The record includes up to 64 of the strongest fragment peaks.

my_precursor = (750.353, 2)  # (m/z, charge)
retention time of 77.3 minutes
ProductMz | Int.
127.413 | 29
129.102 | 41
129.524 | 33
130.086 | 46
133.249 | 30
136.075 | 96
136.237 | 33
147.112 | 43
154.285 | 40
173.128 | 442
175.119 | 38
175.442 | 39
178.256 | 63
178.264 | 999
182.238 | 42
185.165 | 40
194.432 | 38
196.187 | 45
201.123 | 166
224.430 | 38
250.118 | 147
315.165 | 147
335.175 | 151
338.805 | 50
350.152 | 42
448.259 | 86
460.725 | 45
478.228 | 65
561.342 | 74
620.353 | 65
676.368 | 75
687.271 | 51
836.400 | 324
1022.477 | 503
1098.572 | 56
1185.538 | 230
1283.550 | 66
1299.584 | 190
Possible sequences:
1. SLNYWC[+57.0215]DLLGMK | secure
Elemental formula: C67H102N16O19S2 | Matched intensity: 58% | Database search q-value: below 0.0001 | From protein: Glyoxalase domain-containing protein 4 (GLOD4, A0A2I3LP54) | Observed mass: 1498.691 Da | Order taken from the database: S1-L2, G10-M11
Peak identities: 129.102 [y1-H2O+], 130.086 [y1-NH3+], 136.075 [Imm-Y], 147.112 [y1+], 173.128 [a2+], 201.123 [b2+], 315.165 [b3+], 335.175 [y3+], 350.152 [int YW], 448.259 [y4+], 478.228 [b4+], 561.342 [y5+], 676.368 [y6+], 836.400 [y7+], 1022.477 [y8+], 1185.538 [y9+], 1299.584 [y10+]

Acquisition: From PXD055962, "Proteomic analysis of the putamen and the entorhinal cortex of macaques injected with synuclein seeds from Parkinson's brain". Sample details: organism: Papio (baboon). Enzyme: trypsin. Peptides were fragmented with HCD and the spectra were recorded on Orbitrap Fusion Lumos.